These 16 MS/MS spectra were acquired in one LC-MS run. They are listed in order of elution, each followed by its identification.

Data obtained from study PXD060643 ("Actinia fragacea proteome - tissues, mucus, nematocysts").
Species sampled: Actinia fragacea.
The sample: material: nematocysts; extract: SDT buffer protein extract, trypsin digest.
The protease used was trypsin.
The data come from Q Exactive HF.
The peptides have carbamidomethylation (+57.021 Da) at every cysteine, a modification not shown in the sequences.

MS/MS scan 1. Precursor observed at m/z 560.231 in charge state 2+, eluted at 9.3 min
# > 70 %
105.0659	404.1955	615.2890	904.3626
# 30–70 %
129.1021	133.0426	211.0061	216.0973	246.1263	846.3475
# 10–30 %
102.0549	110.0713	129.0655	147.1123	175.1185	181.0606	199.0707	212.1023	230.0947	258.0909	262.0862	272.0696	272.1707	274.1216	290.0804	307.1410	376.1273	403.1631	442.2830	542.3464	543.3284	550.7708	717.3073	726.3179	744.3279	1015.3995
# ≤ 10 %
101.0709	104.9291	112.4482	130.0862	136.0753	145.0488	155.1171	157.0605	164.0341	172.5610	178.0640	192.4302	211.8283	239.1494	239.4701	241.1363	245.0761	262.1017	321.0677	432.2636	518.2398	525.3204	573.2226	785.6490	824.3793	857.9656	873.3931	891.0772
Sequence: SQCEPNPCK
Certainty: secure
Chemical formula: C43H70N14O17S2
Assignments: 101.0709: immonium Q, 102.0549: immonium E, 129.1021: y1-H2O, 130.0862: y1-NH3, 133.0426: immonium C(cam), 147.1123: y1, 199.0707: b2-NH3, 216.0973: b2, 307.1410: y2, 376.1273: b3, 404.1955: y3, 518.2398: y4, 615.2890: y5, 726.3179: y6-H2O, 744.3279: y6, 904.3626: y7, 1015.3995: y8-NH3

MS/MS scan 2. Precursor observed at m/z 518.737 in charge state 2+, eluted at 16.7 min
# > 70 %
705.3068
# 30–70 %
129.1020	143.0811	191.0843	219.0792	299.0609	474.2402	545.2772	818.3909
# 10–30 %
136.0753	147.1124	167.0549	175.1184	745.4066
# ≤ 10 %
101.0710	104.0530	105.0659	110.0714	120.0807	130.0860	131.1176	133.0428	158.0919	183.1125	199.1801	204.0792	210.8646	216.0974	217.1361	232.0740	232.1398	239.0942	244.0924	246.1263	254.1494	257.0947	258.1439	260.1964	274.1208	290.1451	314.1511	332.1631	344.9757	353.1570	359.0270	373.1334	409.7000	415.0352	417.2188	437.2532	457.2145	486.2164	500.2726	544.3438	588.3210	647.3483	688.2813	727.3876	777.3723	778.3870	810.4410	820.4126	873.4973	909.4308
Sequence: SMICAGGQGR
Certainty: secure
Chemical formula: C39H69N15O14S2
Assignments: 101.0710: immonium Q, 104.0530: immonium M, 133.0428: immonium C(cam), 158.0919: y1-NH3, 175.1184: y1, 191.0843: a2, 204.0792: int(CA-CO), 219.0792: b2, 232.0740: int(CA), 232.1398: y2, 246.1263: int(IC-CO), 274.1208: int(IC), 314.1511: b3-H2O, 332.1631: b3, 353.1570: y7^2+, 409.7000: y8^2+, 417.2188: y4, 457.2145: y5-NH3, 474.2402: y5, 545.2772: y6, 688.2813: y7-NH3, 705.3068: y7, 818.3909: y8

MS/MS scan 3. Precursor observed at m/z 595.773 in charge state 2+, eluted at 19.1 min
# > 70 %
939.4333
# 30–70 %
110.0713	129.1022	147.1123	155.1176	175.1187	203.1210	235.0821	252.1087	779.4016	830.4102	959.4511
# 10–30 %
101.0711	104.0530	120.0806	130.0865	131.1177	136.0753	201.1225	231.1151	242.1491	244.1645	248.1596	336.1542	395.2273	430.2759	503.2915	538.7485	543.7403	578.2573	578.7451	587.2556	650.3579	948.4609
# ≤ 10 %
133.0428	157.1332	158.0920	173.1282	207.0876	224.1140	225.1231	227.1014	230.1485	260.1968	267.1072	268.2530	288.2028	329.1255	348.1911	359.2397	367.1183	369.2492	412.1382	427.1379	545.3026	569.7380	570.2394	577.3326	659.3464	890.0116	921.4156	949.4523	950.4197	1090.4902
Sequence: NHCEFSQLR
Certainty: secure
Chemical formula: C49H75N17O16S
Assignments: 101.0711: immonium Q, 110.0713: immonium H, 120.0806: immonium F, 133.0428: immonium C(cam), 158.0920: y1-NH3, 175.1187: y1, 224.1140: a2, 235.0821: b2-NH3, 242.1491: int(QL), 252.1087: b2, 288.2028: y2, 412.1382: b3, 427.1379: int(HCE), 503.2915: y4, 538.7485: y8^2+, 587.2556: precursor-NH3^2+, 650.3579: y5, 779.4016: y6, 921.4156: y7-H2O, 939.4333: y7

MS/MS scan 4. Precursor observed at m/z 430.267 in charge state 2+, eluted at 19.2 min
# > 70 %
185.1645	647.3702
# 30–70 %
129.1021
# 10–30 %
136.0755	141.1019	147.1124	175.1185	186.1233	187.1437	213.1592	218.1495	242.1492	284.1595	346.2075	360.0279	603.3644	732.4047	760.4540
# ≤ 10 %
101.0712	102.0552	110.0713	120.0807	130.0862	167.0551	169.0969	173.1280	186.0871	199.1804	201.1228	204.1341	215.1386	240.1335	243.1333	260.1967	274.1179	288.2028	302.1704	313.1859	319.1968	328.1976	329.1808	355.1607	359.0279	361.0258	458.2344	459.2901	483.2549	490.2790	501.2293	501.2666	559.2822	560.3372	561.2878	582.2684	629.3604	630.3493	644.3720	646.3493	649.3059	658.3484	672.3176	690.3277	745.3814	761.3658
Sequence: VISTLQAK
Certainty: secure
Chemical formula: C38H70N10O12
Assignments: 101.0712: immonium Q, 129.1021: y1-H2O, 130.0862: y1-NH3, 147.1124: y1, 185.1645: a2, 187.1437: int(TL-CO), 201.1228: y2-NH3, 213.1592: b2, 215.1386: int(TL), 218.1495: y2, 242.1492: int(LQ), 284.1595: int(IST-H2O), 302.1704: int(IST), 313.1859: int(LQA), 328.1976: y3-H2O, 329.1808: y3-NH3, 346.2075: y3, 459.2901: y4, 560.3372: y5, 629.3604: y6-H2O, 630.3493: y6-NH3, 647.3702: y6, 760.4540: y7

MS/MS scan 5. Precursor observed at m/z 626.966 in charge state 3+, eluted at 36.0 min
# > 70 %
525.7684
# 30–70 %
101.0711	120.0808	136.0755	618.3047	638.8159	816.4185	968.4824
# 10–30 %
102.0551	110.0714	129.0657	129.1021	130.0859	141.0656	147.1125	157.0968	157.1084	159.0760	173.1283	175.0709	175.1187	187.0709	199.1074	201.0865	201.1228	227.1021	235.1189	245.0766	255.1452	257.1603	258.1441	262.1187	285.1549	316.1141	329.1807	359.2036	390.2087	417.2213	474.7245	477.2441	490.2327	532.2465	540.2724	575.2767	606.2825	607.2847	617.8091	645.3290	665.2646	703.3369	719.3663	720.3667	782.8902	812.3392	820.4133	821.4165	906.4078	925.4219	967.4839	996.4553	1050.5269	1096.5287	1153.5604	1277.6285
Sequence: ADESSLPEPHLQTDSPR
Certainty: secure
Chemical formula: C78H123N23O31
Assignments: 101.0711: immonium Q, 102.0551: immonium E, 110.0714: immonium H, 157.1084: y1-H2O, 159.0760: a2, 175.1187: y1, 187.0709: b2, 255.1452: y2-NH3, 316.1141: b3, 359.2036: y3, 477.2441: y8^2+, 525.7684: y9^2+, 575.2767: y5, 638.8159: y11^2+, 703.3369: y6, 816.4185: y7, 1050.5269: y9

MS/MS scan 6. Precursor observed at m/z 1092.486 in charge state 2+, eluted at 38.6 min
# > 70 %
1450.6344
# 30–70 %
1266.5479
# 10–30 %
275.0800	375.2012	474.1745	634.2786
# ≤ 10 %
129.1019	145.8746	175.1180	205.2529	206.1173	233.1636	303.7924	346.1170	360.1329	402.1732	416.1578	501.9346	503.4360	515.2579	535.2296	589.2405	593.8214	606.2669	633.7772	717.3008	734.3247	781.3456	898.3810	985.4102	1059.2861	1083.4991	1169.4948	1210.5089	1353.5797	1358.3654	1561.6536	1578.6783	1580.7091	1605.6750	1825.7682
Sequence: FINCAQPSPPSSCSSNQFR
Certainty: secure
Chemical formula: C91H138N28O31S2
Assignments: 175.1180: y1, 233.1636: a2, 275.0800: int(NC), 346.1170: int(NCA), 360.1329: int(CAQ), 375.2012: b3, 474.1745: int(NCAQ), 535.2296: b4, 589.2405: b5-NH3, 606.2669: b5, 633.7772: y11^2+, 634.2786: y11^2+ isotope, 717.3008: b6-NH3, 734.3247: b6, 898.3810: y7, 985.4102: y8, 1169.4948: y10, 1266.5479: y11, 1353.5797: y12, 1450.6344: y13, 1561.6536: y14-NH3, 1578.6783: y14

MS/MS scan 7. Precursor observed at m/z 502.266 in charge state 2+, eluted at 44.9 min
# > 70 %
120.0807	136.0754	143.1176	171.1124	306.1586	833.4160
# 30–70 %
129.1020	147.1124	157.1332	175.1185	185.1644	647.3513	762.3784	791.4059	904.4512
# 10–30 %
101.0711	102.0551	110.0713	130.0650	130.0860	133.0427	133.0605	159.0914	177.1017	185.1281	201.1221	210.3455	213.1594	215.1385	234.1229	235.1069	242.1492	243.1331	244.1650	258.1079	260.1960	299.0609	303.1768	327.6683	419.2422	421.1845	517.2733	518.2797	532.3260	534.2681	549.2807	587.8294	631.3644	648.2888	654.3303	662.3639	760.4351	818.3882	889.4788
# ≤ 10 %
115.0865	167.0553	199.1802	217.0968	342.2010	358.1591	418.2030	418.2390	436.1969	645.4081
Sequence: VAADLIDMR
Certainty: secure
Chemical formula: C42H74N12O14S
Assignments: 143.1176: a2, 171.1124: b2, 175.1185: y1, 242.1492: b3, 258.1079: int(AAD), 306.1586: y2, 342.2010: int(DLI), 421.1845: y3, 534.2681: y4, 647.3513: y5, 762.3784: y6, 833.4160: y7, 904.4512: y8
Probably co-isolated: NFDFNDVHVDGAR (3+, m/z 502.56): 303.1768: y3, 418.2030: y4, 517.2733: y5, 654.3303: y6

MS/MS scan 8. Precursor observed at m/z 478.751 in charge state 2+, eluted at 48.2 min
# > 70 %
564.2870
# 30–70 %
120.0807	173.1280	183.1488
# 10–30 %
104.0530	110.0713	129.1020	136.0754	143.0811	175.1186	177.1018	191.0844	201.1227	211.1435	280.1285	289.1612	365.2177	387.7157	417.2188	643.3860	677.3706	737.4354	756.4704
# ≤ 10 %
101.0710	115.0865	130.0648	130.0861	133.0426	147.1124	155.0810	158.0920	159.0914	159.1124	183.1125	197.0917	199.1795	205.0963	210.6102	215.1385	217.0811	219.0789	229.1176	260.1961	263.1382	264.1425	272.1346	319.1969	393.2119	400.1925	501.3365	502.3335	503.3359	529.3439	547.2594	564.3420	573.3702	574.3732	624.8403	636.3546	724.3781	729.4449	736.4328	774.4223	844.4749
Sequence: [Gln->pyro-Glu]-QAPIFQNR
Certainty: secure
Chemical formula: C43H65N13O12
Assignments: 101.0710: immonium Q, 120.0807: immonium F, 155.0810: a2, 158.0920: y1-NH3, 175.1186: y1, 272.1346: y2-NH3, 280.1285: b3, 289.1612: y2, 365.2177: a4, 387.7157: y6^2+, 393.2119: b4, 400.1925: y3-NH3, 417.2188: y3, 547.2594: y4-NH3, 564.2870: y4, 677.3706: y5, 774.4223: y6

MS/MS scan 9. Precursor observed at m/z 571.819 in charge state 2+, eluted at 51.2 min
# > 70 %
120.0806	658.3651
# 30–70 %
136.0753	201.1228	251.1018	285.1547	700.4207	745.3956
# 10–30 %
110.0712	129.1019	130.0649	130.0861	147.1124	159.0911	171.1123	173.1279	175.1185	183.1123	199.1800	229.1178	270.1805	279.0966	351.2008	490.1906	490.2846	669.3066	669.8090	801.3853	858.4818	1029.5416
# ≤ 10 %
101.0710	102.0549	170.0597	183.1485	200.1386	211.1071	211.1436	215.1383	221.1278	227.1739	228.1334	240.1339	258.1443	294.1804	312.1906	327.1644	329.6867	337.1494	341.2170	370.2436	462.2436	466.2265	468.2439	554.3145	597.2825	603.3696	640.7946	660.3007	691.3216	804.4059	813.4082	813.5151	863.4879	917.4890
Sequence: LGNLSPVTWR
Certainty: secure
Chemical formula: C52H83N15O14
Assignments: 159.0911: immonium W, 171.1123: b2, 175.1185: y1, 285.1547: b3, 329.6867: y5^2+, 462.2436: y3, 468.2439: b5-NH3, 658.3651: y5, 745.3956: y6, 858.4818: y7, 1029.5416: y9

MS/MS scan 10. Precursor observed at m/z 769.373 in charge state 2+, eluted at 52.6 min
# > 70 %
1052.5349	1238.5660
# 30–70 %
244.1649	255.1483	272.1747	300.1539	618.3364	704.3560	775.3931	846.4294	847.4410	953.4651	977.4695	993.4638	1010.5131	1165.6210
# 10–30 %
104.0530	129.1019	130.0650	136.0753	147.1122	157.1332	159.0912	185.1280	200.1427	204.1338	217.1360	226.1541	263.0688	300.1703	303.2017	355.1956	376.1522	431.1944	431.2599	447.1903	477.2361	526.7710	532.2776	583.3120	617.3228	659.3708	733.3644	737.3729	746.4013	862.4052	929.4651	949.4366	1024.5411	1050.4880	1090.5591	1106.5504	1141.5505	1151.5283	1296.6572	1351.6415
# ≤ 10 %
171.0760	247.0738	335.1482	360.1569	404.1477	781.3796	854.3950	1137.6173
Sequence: WLSTTSEDGLICR
Certainty: secure
Chemical formula: C65H104N18O23S
Assignments: 159.0912: immonium W, 272.1747: a2, 300.1703: b2, 335.1482: y2, 618.3364: y5, 733.3644: y6, 862.4052: y7, 949.4366: y8, 1050.4880: y9, 1151.5283: y10, 1238.5660: y11, 1351.6415: y12
Probably co-isolated: ALDM[Oxidation]IMAASGEQVGK (2+, m/z 768.87): 147.1122: y1, 185.1280: b2, 204.1338: y2, 300.1539: b3, 303.2017: y3, 431.2599: y4, 447.1903: b4, 617.3228: y6, 704.3560: y7, 775.3931: y8, 846.4294: y9, 977.4695: y10, 1090.5591: y11

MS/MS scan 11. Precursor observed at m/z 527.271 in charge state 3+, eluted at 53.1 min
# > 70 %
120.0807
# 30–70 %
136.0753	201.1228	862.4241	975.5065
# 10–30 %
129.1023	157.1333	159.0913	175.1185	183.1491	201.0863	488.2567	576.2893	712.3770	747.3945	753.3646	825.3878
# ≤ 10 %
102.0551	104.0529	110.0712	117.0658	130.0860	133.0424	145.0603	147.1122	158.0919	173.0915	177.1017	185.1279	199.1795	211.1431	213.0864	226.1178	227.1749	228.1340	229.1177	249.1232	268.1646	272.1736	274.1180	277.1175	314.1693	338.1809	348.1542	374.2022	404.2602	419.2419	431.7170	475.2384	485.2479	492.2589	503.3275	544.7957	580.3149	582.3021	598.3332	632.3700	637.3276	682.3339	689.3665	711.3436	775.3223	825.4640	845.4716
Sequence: SGFEAIIDDEVTKR
Certainty: secure
Chemical formula: C68H110N18O25
Assignments: 102.0551: immonium E, 117.0658: a2, 120.0807: immonium F, 145.0603: b2, 157.1333: int(AI-CO), 158.0919: y1-NH3, 173.0915: int(EA-CO), 175.1185: y1, 185.1279: int(AI), 199.1795: int(II-CO), 201.0863: int(EA), 201.1228: int(VT), 227.1749: int(II), 229.1177: int(ID), 249.1232: int(FE-CO), 274.1180: b3-H2O, 277.1175: int(FE), 314.1693: int(EAI), 348.1542: int(FEA), 374.2022: y6^2+, 404.2602: y3, 431.7170: y7^2+, 488.2567: y8^2+, 503.3275: y4, 544.7957: y9^2+, 580.3149: y10^2+, 632.3700: y5, 747.3945: y6, 862.4241: y7, 975.5065: y8

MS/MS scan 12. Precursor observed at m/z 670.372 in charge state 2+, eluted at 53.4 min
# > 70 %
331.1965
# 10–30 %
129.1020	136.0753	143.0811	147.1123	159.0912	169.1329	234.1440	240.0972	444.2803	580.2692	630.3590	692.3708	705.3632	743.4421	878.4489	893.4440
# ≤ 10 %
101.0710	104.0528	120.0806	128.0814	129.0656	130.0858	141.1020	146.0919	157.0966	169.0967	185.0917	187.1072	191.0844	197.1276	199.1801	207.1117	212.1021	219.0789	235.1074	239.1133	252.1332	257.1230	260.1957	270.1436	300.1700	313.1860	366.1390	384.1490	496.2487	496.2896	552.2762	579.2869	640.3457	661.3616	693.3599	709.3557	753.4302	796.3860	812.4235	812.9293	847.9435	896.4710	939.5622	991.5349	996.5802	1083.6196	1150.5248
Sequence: QQSGPVIWIPSK
Certainty: secure
Chemical formula: C62H98N16O17
Assignments: 101.0710: a1, 129.1020: y1-H2O, 130.0858: y1-NH3, 147.1123: y1, 157.0966: int(PS-CO), 159.0912: immonium W, 169.1329: int(PV-CO), 185.0917: int(PS), 197.1276: int(PV), 234.1440: y2, 239.1133: b2-H2O, 240.0972: b2-NH3, 257.1230: b2, 300.1700: int(IW), 313.1860: y3-H2O, 331.1965: y3, 384.1490: b4-NH3, 444.2803: y4, 496.2896: int(PVIW), 579.2869: b6-H2O, 580.2692: b6-NH3, 630.3590: y5, 661.3616: precursor-H2O^2+, 692.3708: b7-H2O, 693.3599: b7-NH3, 743.4421: y6, 878.4489: b8-H2O, 939.5622: y8, 991.5349: b9-H2O, 996.5802: y9, 1083.6196: y10

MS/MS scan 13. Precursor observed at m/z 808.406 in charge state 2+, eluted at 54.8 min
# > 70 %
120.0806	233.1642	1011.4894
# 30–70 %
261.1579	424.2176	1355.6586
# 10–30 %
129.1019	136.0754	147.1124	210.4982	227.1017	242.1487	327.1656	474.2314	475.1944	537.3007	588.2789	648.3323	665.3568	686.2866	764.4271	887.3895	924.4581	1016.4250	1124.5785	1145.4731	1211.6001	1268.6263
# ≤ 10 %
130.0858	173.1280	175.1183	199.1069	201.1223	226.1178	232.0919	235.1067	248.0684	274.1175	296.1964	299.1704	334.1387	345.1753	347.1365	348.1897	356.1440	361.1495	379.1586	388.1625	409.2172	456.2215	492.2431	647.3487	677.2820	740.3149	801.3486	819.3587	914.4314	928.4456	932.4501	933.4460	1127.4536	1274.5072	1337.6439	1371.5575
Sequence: LFSGSISCVQIYNK
Certainty: probable
Chemical formula: C72H114N18O22S
Assignments: 120.0806: immonium F, 129.1019: y1-H2O, 130.0858: y1-NH3, 136.0754: immonium Y, 147.1124: y1, 173.1280: int(SI-CO), 201.1223: int(SI), 232.0919: int(SGS), 233.1642: a2, 235.1067: int(FS), 242.1487: int(QI), 248.0684: int(SC), 261.1579: b2, 345.1753: int(SGSI), 347.1365: int(SCV), 348.1897: b3, 361.1495: int(ISC), 379.1586: int(FSGS), 388.1625: int(CVQ), 424.2176: y3, 474.2314: b5-H2O, 475.1944: int(SCVQ), 492.2431: b5, 537.3007: y4, 648.3323: y5-NH3, 665.3568: y5, 764.4271: y6, 924.4581: y7, 933.4460: b9-H2O, 1011.4894: y8, 1124.5785: y9, 1211.6001: y10, 1268.6263: y11, 1337.6439: b12-H2O, 1355.6586: b12

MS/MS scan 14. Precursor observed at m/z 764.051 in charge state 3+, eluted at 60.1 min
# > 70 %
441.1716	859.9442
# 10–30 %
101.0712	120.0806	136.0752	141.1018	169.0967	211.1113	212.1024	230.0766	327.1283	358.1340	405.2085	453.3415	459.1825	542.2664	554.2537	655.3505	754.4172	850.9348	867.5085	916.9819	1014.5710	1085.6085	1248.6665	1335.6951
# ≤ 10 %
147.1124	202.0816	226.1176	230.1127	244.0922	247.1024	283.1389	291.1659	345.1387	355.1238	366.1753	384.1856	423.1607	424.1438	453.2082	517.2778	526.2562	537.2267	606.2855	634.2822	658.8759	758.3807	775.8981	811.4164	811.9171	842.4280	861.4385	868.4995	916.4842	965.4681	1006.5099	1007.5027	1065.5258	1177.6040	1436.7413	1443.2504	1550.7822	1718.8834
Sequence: NDQTIPAGGTSYAFLVLHNSGK
Certainty: secure
Chemical formula: C101H156N28O33
Assignments: 101.0712: immonium Q, 120.0806: immonium F, 136.0752: immonium Y, 141.1018: int(PA-CO), 147.1124: y1, 169.0967: int(PA), 202.0816: a2, 212.1024: int(QT-H2O), 226.1176: int(PAG), 230.0766: b2, 230.1127: int(QT), 244.0922: int(DQ), 283.1389: int(PAGG), 291.1659: y3, 327.1283: int(DQT-H2O), 345.1387: int(DQT), 358.1340: b3, 384.1856: int(PAGGT), 405.2085: y4, 441.1716: b4-H2O, 459.1825: b4, 542.2664: y5, 554.2537: b5-H2O, 655.3505: y6, 754.4172: y7, 758.3807: precursor-NH3^3+, 775.8981: y15^2+, 811.4164: y16^2+, 811.9171: y16^2+ isotope, 850.9348: y17-H2O^2+, 859.9442: y17^2+, 867.5085: y8, 916.4842: y18^2+, 916.9819: y18^2+ isotope, 1014.5710: y9, 1085.6085: y10, 1248.6665: y11, 1335.6951: y12, 1436.7413: y13, 1550.7822: y15, 1718.8834: y17

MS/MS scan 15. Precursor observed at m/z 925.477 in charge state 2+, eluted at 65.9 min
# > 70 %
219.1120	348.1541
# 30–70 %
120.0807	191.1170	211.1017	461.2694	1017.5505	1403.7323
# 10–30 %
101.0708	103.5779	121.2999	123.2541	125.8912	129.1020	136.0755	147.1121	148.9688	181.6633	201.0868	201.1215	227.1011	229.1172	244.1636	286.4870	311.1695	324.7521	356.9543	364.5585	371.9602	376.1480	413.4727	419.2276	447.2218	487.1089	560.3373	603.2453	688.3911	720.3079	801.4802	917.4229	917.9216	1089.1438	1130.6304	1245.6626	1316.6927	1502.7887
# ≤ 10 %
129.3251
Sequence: FAEVSADLTDLQVSNIK
Certainty: secure
Chemical formula: C81H132N20O29
Assignments: 101.0708: immonium Q, 120.0807: immonium F, 129.1020: y1-H2O, 147.1121: y1, 191.1170: a2, 201.0868: int(AE), 201.1215: int(EV-CO), 219.1120: b2, 229.1172: int(EV), 348.1541: b3, 419.2276: a4, 447.2218: b4, 461.2694: y4, 560.3373: y5, 688.3911: y6, 801.4802: y7, 1017.5505: y9, 1130.6304: y10, 1245.6626: y11, 1316.6927: y12, 1403.7323: y13, 1502.7887: y14

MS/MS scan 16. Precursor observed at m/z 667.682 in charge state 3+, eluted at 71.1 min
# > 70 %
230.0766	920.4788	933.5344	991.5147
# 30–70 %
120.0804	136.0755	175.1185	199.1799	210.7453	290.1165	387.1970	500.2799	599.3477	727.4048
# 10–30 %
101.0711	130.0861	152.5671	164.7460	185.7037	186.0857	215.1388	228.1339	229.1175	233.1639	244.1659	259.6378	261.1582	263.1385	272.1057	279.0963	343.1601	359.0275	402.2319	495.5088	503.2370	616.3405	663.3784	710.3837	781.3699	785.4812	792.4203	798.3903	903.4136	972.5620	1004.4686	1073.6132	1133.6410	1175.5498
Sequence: LIDDLNNVYDVQVIPDR
Certainty: probable
Chemical formula: C88H141N23O30
Assignments: 101.0711: immonium Q, 136.0755: immonium Y, 175.1185: y1, 199.1799: a2, 343.1601: int(DLN), 387.1970: y3, 500.2799: y4, 599.3477: y5, 710.3837: y6-NH3, 727.4048: y6, 781.3699: b7-NH3, 798.3903: b7, 1175.5498: b10